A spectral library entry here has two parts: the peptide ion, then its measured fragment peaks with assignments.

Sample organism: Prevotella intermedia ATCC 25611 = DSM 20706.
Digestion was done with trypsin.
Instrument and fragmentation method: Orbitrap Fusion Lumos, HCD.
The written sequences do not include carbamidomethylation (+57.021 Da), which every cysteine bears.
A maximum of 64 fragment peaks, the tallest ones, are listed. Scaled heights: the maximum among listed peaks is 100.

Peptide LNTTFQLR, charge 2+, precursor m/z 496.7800
84.0441=3 imm(Q-17)
85.0461=3
86.0962=85 imm(L/I)
87.0551=3 imm(N)
101.0707=3 imm(Q)
120.0807=4 imm(F)
131.1178=2
141.1021=5
157.0971=2
159.0763=3
175.1080=2 internal-TT-28
175.1189=19 y1
183.1127=24
185.0921=5 internal-TT-18
187.0714=2
188.1028=3 internal-NT-28
200.1394=11 a2
203.1025=3 internal-TT
211.1077=21 b2-17
216.0979=6 internal-NT
228.1343=39 b2
268.1294=2
271.1764=3 y2-17
276.1346=4 internal-FQ
282.1687=3 y4^2
283.1763=2
288.2033=11 y2
299.1353=2
311.1716=3 b3-18
323.1714=3
329.1822=5 b3
341.1824=3
351.1668=2
365.2065=5
367.1980=5
374.2116=3 y6-18^2
377.1823=3 internal-TFQ
395.1931=3
399.2353=3 y3-17
408.7222=7
416.2618=20 y3
422.7208=3
431.2327=18 y7-18^2
453.2451=3
457.2481=2
470.2554=4
479.2629=4
487.7729=3 precursor-18^2
546.3031=3 y4-17
563.3300=65 y4
646.3674=3 y5-18
664.3776=50 y5
690.3550=3
721.3995=5
729.4050=3
735.4147=3
747.4153=6 y6-18
765.4250=100 y6
775.4100=6
844.4335=2
861.4574=15 y7-18
862.4453=21 y7-17
879.4678=41 y7
890.4373=2
How sure: 99%

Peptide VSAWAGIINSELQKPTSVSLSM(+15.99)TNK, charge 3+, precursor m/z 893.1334
129.1022=27 y1-18
130.0650=10
136.0757=9
147.1129=8 y1
159.0917=84 imm(W)
159.1130=13 a2
169.0972=31 b2-18
178.2401=8
187.0866=12
187.1079=14 b2
202.0824=7 internal-NS
228.1344=10 internal-IN
230.1290=19 internal-AW-28
239.1504=11
240.1345=53 b3-18
242.1503=21 internal-LQ
257.1612=9 internal-QK
258.1240=31 internal-AW
258.1451=14 b3
261.1560=14 y2
315.1451=9 internal-WAG
331.1254=9 internal-NSE
345.1562=21 internal-SAW
362.2038=16 y3
398.1820=9
416.1933=30 internal-SAWA
416.2296=26
444.2120=11 internal-INSE
509.2402=9 y4
515.2612=20 b5
532.2729=10 y5-64
572.2743=11
596.2705=18 y5
649.3185=14
654.8458=8 y12^2
655.3540=9
685.3552=16
732.3888=12 y7-64
796.3870=30 y7
855.4528=8
883.4586=7 y16^2
908.4771=8 y17-64^2
908.9763=13 y17-64^2 isotope
940.4745=20 y17^2
965.0186=16 y18-64^2
982.4861=12 y9
997.0161=32 y18^2
1041.5671=9 b20^2
1050.0685=28 y20-64^2
1053.5613=9 y19^2
1073.5601=9 y20-17^2
1082.0687=50 y20^2
1085.5868=22 y21-64^2
1109.0758=9 y21-17^2
1116.5872=56 y11-64
1117.5880=73 y21^2
1162.5792=10 y11-18
1164.5879=17
1180.5868=100 y11
1210.6249=11 y22^2
1244.6814=19 y12-64
1308.6798=23 y12
1436.7350=11 y13
1550.8269=8
How sure: 99%

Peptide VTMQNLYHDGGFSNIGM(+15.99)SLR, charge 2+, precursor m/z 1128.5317
110.0711=10 imm(H)
175.1189=21 y1
178.2386=9
178.2481=8
201.1234=13 b2
243.1087=12
260.1065=16
288.2029=9 y2
314.1538=11 b3-18
349.1912=8
356.1933=8 internal-QNL
361.1536=11 internal-TMQ
374.1496=13 internal-MQN
375.2351=15 y3
383.2042=10
475.1983=8 internal-TMQN
487.2350=9 internal-MQNL
515.2935=22 y5-64
529.2429=8 internal-LYHD
557.2396=13 b5-17
574.2656=18 b5
579.2934=15 y5
588.2821=13
628.3788=10 y6-64
670.3247=12 b6-17
671.8298=13 y13-64^2
687.3496=20 b6
703.8273=9 y13^2
742.4206=7 y7-64
805.3934=8
829.3606=7
829.4537=15 y8-64
850.4092=9 b7
893.4515=13 y8
899.4239=8
922.4443=8
959.4763=11 a8
963.4422=9
987.4738=11 b8
988.4735=12 b8 isotope
996.4755=14
1033.5444=13 y10-64
1047.4968=10
1079.5126=11
1087.5281=9
1088.0248=17
1090.5642=89 y11-64
1096.5311=76 precursor-64^2
1102.5004=22 b9
1120.0258=16 precursor-17^2
1137.5579=10
1154.5626=38 y11
1205.5907=72 y12-64
1216.5435=10 b11
1269.5886=29 y12
1324.6405=7
1325.6333=9
1342.6499=100 y13-64
1406.6470=38 y13
1505.7123=68 y14-64
1569.7079=23 y14
1618.7930=16 y15-64
1677.7690=8 b15
1732.8329=11 y16-64
How sure: 99%